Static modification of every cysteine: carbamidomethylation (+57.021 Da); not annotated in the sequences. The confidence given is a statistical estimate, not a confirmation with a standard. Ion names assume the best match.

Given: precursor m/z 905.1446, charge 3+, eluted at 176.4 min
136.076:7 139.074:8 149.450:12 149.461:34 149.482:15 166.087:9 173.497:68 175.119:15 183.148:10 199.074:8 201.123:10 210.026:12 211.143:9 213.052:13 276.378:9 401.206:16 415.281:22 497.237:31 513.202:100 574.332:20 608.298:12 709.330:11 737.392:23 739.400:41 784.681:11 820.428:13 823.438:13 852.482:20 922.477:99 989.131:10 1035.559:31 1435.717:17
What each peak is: y1 +R (175.12), y5 (574.33), y6 +Y (737.39), y8 +GQ (922.48), y9 +L (1035.56), b7 (739.40), b8 +L (852.48), b6-H2O (608.30), int(PLNGD) (497.24), imm. Y (136.08)
Putative IDs:
  NPAETLLLSEPLNGDLLGQYSQLAR at M+1 (prob. 90%)
Mods: none
Theoretical neutral mass: 2711.4130 Da
Share of listed intensity explained: 41%
Backbone bonds with an ion: 7 of 24
Measured neutral mass: 2712.412 Da (M+1 peak)

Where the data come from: Sampled organism(s): Mus musculus. The digest was prepared with trypsin. Fragment spectra were generated by HCD and measured on Orbitrap Fusion Lumos.